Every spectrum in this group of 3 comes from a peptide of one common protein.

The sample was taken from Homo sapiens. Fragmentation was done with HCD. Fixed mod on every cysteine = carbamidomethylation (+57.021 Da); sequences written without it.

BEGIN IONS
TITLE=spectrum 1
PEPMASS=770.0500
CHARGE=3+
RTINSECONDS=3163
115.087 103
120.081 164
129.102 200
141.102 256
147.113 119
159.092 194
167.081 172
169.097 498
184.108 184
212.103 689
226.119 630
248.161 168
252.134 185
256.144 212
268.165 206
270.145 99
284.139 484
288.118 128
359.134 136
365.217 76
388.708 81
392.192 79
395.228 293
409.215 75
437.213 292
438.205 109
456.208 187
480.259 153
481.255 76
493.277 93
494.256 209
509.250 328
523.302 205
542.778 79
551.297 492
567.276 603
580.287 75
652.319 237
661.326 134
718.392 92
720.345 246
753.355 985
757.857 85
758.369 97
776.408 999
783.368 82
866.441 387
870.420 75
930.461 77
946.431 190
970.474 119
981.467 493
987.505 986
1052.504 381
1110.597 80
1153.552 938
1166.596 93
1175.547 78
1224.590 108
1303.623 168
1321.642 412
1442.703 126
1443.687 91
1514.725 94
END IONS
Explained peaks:
m/z 147.113: y_1
m/z 248.161: y_2
m/z 395.228: y_3
m/z 567.276: y_5
m/z 284.139: y_5^2+
m/z 753.355: y_6
m/z 866.441: y_7
m/z 981.467: y_8
m/z 1052.504: y_9
m/z 1153.552: y_10
m/z 1224.590: y_11
m/z 1321.642: y_12
m/z 661.326: y_12^2+
m/z 169.097: b_2
m/z 268.165: b_3
m/z 365.217: b_4
m/z 551.297: b_5
m/z 776.408: b_7
m/z 987.505: b_9
m/z 1442.703: b_14
m/z 129.102: y_1-H2O
m/z 1303.623: y_12-H2O
m/z 652.319: y_12-H2O^2+
m/z 1514.725: y_14-H2O
m/z 870.420: y_16-H2O^2+
m/z 970.474: b_9-NH3
m/z 141.102: a_2
m/z 523.302: a_5
m/z 184.108: int. PN-CO
m/z 212.103: int. PN
m/z 226.119: int. PQ
m/z 252.134: int. PAT-H2O
m/z 270.145: int. PAT
m/z 288.118: int. TAD
m/z 359.134: int. WGD
m/z 437.213: int. PQPN
m/z 456.208: int. PATAD
m/z 480.259: int. PVPW
m/z 509.250: int. PWPQ
m/z 720.345: int. PWPQPN
m/z 120.081: Imm-F
m/z 159.092: Imm-W
Candidate: APVPWPQPNPATADIWGDFTK
Probability correct: 98%

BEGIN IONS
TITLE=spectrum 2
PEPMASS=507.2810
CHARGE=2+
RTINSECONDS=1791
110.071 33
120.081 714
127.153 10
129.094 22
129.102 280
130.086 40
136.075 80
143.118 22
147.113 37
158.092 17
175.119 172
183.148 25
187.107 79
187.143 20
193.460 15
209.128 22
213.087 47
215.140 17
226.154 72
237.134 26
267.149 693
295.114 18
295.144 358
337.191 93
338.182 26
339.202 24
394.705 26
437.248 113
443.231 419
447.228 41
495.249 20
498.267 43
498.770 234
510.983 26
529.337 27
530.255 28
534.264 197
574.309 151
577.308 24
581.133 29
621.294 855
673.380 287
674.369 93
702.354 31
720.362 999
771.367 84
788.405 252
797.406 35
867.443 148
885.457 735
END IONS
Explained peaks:
m/z 175.119: y_1
m/z 338.182: y_2
m/z 437.248: y_3
m/z 574.309: y_4
m/z 673.380: y_5
m/z 337.191: y_5^2+
m/z 788.405: y_6
m/z 394.705: y_6^2+
m/z 885.457: y_7
m/z 443.231: y_7^2+
m/z 226.154: b_2
m/z 577.308: b_5
m/z 158.092: y_1-NH3
m/z 867.443: y_7-H2O
m/z 209.128: b_2-NH3
m/z 498.770: prec-NH3^2+
m/z 110.071: Imm-H
m/z 136.075: Imm-Y
Candidate: KPDVHVYR
Probability correct: 99%

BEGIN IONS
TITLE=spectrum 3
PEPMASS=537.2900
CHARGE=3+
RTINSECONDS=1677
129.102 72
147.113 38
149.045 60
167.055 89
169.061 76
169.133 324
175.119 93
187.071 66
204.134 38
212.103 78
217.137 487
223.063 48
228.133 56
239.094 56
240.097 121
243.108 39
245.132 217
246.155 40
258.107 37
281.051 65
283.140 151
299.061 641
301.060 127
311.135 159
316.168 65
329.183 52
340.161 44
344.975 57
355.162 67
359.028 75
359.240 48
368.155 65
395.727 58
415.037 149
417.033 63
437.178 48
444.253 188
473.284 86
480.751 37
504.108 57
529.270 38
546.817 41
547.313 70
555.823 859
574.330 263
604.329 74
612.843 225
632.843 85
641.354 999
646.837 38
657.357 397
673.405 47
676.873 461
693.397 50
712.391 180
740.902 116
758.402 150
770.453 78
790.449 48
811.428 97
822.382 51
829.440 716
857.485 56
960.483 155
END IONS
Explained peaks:
m/z 857.485: y_9
m/z 555.823: y_11^2+
m/z 612.843: y_12^2+
m/z 641.354: y_13^2+
m/z 676.873: y_14^2+
m/z 712.391: y_15^2+
m/z 740.902: y_16^2+
m/z 187.071: b_2
m/z 258.107: b_3
m/z 228.133: y_3-H2O
m/z 329.183: y_4-H2O
m/z 546.817: y_11-H2O^2+
m/z 547.313: y_11-NH3^2+
m/z 604.329: y_12-NH3^2+
m/z 632.843: y_13-NH3^2+
m/z 169.061: b_2-H2O
m/z 240.097: b_3-H2O
m/z 311.135: b_4-H2O
m/z 368.155: b_5-H2O
m/z 212.103: int. NP
m/z 243.108: int. AGN
m/z 340.161: int. AGNP
Candidate: EGAAGNPRVRPASTGGL
Probability correct: 90%

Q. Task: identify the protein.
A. Adaptin ear-binding coat-associated protein 2 (NECAP2, Q9NVZ3).

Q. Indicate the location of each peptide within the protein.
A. KPDVHVYR (13-20), EGAAGNPRVRPASTGGL (169-185), APVPWPQPNPATADIWGDFTK (225-245).

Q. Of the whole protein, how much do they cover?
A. Out of 263 residues, 46; that is 17%.